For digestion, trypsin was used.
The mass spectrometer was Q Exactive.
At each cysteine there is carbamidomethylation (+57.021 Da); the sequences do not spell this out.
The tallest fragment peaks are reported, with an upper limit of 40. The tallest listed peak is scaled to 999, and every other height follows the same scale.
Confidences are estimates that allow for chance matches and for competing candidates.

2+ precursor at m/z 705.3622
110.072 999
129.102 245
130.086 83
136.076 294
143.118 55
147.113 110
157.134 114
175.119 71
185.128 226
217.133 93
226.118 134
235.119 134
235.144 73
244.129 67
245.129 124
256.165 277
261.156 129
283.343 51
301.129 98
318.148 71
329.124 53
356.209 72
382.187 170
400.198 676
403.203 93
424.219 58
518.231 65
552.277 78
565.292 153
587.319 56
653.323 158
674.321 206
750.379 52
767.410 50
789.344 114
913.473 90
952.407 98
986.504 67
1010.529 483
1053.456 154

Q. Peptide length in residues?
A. It contains 12 residues.

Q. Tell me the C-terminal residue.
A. Lysine, K.

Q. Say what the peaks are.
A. 147.113 y1 +K; 261.156 y2 +N; 424.219 y3 +Y; 552.277 y5 +GA; 653.323 y6 +T; 913.473 y8 +FI; 1010.529 y9 +P; 400.198 b3 +VYH; 986.504 b9; 129.102 y1-H2O; 130.086 y1-NH3; 244.129 y2-NH3; 565.292 y10-H2O^2; 245.129 b2-H2O; 382.187 b3-H2O; 235.144 a2; 235.119 internal HP; 301.129 internal YH; 587.319 internal PFITGA; 110.072 imm(H); 136.076 imm(Y)

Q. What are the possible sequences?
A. VYHPFITGAYNK [99%]

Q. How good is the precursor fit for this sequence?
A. Theoretical m/z = 705.3642, thus error = -2.9 ppm.

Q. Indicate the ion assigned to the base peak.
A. The peak at m/z 110.072 comes from imm(H), that is, the immonium ion of histidine.

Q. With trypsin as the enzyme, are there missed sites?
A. None present.

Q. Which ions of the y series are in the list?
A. y1, y2, y3, y5, y6, y8 and y9.